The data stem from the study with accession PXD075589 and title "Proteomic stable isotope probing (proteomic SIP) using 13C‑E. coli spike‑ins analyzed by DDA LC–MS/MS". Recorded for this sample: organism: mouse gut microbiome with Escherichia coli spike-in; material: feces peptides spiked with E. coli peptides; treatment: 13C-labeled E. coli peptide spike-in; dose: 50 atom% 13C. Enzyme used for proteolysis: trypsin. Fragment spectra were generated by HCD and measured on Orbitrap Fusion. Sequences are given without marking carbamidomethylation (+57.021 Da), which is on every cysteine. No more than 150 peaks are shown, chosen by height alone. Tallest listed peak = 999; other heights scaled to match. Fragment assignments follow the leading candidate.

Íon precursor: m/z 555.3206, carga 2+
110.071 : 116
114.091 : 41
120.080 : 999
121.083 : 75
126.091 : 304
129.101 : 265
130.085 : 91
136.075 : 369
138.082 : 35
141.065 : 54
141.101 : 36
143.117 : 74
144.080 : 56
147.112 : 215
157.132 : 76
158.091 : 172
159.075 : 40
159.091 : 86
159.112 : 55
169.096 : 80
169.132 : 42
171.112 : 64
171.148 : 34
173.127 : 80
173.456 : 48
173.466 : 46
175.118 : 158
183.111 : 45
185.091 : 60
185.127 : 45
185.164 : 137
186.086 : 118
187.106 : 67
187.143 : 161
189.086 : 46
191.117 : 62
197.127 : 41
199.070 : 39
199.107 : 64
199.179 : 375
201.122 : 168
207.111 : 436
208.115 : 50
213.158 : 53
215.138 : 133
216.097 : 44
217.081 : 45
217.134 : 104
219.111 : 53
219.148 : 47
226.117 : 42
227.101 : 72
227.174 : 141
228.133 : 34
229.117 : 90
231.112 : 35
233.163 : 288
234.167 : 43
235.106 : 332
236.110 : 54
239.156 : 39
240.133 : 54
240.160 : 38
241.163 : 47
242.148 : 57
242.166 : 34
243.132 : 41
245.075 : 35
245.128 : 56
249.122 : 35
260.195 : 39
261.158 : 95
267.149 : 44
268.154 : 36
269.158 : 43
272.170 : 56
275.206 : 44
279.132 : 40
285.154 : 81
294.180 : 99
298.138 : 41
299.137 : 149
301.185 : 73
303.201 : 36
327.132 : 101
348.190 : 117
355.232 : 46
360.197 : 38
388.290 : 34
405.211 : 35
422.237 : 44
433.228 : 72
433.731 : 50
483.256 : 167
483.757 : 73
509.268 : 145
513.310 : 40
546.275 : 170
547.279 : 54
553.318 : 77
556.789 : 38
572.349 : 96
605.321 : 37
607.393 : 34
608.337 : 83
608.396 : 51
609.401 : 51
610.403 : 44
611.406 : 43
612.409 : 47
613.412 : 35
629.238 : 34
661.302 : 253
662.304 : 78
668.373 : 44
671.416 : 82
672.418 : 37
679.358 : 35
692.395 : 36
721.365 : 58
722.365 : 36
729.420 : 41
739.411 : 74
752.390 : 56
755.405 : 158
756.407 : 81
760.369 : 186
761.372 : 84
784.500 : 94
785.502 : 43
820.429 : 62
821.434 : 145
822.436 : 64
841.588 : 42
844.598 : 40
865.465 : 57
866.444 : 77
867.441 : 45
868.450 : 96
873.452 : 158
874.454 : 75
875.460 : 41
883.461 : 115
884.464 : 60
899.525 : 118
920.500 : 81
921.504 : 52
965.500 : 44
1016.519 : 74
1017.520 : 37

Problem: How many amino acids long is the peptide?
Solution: It contains 9 residues.

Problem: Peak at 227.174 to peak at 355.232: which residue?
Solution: The gap amounts to 128.058; the matching residue is glutamine (Q) at residue mass 128.059.

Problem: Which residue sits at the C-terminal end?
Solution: Lysine (K).

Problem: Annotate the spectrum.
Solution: y1 +K 147.112, y2 +F 294.180, y3 +Q 422.237, y4 +S 509.268, y5 +V 608.337, y6 +F 755.405, y7 +Q 883.461, b2 +LL 227.174, b3 +Q 355.232, y1-H2O 129.101, y1-NH3 130.085, y3-NH3 405.211, y7-H2O++ 433.228, a2 199.179, Imm-F 120.080, Imm-F iso1 121.083, y7-H2O++ iso1 433.731, y6 iso1 756.407, y7 iso1 884.464

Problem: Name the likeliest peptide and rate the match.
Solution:
1. LLQFVSQFK 0.99

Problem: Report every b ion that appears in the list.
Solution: b2 and b3.

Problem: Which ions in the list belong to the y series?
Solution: y1, y2, y3, y4, y5, y6 and y7.

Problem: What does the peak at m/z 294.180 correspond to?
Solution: At m/z 294.180 the ion is y2, which denotes the last 2 residues (FK), charge 1+.

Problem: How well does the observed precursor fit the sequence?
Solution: A theoretical m/z of 555.3213 puts the error at -1.3 ppm.